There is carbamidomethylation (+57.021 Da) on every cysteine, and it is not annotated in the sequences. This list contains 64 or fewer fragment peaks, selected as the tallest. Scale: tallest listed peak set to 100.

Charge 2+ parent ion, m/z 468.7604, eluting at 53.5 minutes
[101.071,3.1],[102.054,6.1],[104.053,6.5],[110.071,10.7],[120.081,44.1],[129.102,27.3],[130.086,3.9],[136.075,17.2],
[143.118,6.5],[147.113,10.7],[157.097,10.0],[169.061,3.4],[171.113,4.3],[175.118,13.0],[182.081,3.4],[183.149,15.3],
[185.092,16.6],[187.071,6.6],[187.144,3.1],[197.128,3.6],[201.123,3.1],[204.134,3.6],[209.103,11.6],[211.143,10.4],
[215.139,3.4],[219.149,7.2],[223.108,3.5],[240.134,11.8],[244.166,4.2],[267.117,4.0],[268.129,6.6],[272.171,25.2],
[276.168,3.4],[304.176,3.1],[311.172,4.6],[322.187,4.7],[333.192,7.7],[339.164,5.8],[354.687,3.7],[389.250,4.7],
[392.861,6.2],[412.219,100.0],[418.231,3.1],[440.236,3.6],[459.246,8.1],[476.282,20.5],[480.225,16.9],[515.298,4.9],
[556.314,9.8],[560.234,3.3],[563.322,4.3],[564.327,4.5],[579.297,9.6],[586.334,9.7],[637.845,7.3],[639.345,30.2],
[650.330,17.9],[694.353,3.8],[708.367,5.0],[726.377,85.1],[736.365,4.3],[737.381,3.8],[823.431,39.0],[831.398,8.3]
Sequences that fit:
- LPSYSLTR	99%
Modified residues: none | Precursor mass error: -1.5 ppm | Backbone bonds with an ion: 7 of 7 | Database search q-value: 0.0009 | Neutral mass: 935.506 Da | Order not fixed by the main ion series: none
Peaks accounted for: y7++ = 412.22; y6 = 726.38; y7 = 823.43; y5 = 639.35; y4 = 476.28; imm Y = 136.08; internal-PS = 185.09; a2 = 183.15; y1 = 175.12; b2 = 211.14; internal-PS-CO = 157.10; y6-H2O = 708.37; y3 = 389.25; y5-H2O++ = 311.17; y6-H2O++ = 354.69; internal-LT-H2O = 197.13; internal-LT = 215.14; y2 = 276.17; internal-SL = 201.12; internal-LT-CO = 187.14

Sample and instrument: Digestion protease: trypsin. Instrument and fragmentation method: Orbitrap Exploris 480, HCD.